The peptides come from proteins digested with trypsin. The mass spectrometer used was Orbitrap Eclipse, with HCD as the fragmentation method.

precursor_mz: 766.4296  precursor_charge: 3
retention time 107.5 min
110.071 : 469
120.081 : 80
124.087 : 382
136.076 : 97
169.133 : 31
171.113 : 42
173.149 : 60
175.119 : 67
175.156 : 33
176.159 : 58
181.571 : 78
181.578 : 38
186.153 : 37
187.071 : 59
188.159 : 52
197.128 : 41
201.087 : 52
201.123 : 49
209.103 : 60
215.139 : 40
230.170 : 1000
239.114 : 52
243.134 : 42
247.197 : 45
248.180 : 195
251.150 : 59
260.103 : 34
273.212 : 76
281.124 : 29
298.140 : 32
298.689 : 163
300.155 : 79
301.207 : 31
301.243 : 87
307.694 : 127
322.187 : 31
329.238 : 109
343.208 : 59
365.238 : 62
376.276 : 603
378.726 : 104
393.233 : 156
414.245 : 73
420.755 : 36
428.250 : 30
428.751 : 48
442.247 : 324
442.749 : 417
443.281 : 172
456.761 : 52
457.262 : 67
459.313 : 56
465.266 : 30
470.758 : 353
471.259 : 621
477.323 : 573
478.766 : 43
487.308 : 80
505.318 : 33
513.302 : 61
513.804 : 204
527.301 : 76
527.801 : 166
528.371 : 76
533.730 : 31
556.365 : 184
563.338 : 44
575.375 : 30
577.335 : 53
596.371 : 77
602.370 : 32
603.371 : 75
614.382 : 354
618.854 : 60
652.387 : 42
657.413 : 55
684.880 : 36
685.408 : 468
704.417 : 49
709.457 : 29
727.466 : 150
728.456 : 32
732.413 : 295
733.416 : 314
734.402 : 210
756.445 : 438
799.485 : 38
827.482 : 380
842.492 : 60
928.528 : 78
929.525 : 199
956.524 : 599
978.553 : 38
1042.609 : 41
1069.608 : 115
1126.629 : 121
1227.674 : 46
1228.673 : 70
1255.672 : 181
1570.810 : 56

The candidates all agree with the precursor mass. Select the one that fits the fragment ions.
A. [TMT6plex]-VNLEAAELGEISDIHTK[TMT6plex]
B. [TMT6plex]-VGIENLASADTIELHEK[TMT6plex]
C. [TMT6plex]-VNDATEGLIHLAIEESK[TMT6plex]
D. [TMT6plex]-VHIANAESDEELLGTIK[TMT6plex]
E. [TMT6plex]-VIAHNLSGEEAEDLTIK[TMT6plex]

A
Matching the b and y ions to the spectrum gives 21 for A, 5 for B, 4 for C, 2 for D and 2 for E.

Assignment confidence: near certain, 99%
Peak assignments: 110.071 -> imm(H), 171.113 -> LG internal, 187.071 -> GE internal, 201.087 -> EA internal, 201.123 -> IS internal, 215.139 -> LE-CO internal, 230.170 -> cleaved tag, 239.114 -> HT internal, 243.134 -> LE internal, 251.150 -> IH internal, 298.689 -> y3-H2O^2, 300.155 -> ELG internal, 301.243 -> a1, 307.694 -> y3^2, 329.238 -> b1, 376.276 -> y1, 443.281 -> b2, 459.313 -> y2-H2O, 465.266 -> y6^2, 477.323 -> y2, 528.371 -> a3, 556.365 -> b3, 596.371 -> y3-H2O, 614.382 -> y3, 657.413 -> a4, 685.408 -> b4, 709.457 -> y4-H2O, 727.466 -> y4, 756.445 -> b5, 799.485 -> a6, 827.482 -> b6, 842.492 -> y5, 928.528 -> a7, 929.525 -> y6, 956.524 -> b7, 1042.609 -> y7, 1069.608 -> b8, 1126.629 -> b9, 1227.674 -> a10, 1228.673 -> y9, 1255.672 -> b10, 1570.810 -> b13